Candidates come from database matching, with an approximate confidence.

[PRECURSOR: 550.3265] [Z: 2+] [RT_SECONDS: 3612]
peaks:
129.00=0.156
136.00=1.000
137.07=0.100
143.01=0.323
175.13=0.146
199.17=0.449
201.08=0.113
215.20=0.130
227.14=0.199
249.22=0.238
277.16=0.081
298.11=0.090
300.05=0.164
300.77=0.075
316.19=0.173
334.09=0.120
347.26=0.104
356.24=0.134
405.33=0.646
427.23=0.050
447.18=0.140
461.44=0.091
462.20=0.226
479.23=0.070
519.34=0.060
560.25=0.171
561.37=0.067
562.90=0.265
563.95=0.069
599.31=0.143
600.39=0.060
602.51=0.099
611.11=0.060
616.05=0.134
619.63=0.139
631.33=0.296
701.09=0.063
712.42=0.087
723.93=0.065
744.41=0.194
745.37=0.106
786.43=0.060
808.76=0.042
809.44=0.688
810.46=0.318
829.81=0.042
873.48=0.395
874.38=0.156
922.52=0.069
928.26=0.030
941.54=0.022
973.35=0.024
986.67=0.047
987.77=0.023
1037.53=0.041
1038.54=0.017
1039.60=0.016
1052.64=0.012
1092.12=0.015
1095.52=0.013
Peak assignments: y1 (175.13); y4 (447.18); y5 (560.25); y6 (631.33); y6²⁺ (316.19); y7 (744.41); y8 (873.48); y9 (986.67); b2 (227.14); b3 (356.24); a2 (199.17); y5 13C (561.37); y7 13C (745.37); y8 13C (874.38); y9 13C (987.77)
Putative peptide: LLELALTGNR, probability 99%
PTMs: none; Monoisotopic mass: 1098.6397 Da; Matched intensity: 30%; Bond coverage: 7 of 9; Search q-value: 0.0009; Protein: Leucine-rich repeat-containing protein 24 (Lrrc24, Q8BHA1)

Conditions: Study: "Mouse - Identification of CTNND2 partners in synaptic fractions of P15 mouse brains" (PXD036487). This one is from Mus musculus. Sample details: strain: Swiss; material: brain synaptic membrane fraction; time: postnatal day 15. Proteins were cut into peptides with trypsin. Instrument and fragmentation method: Orbitrap Fusion, HCD. MS2 resolution: low (0.5 m/z tolerance).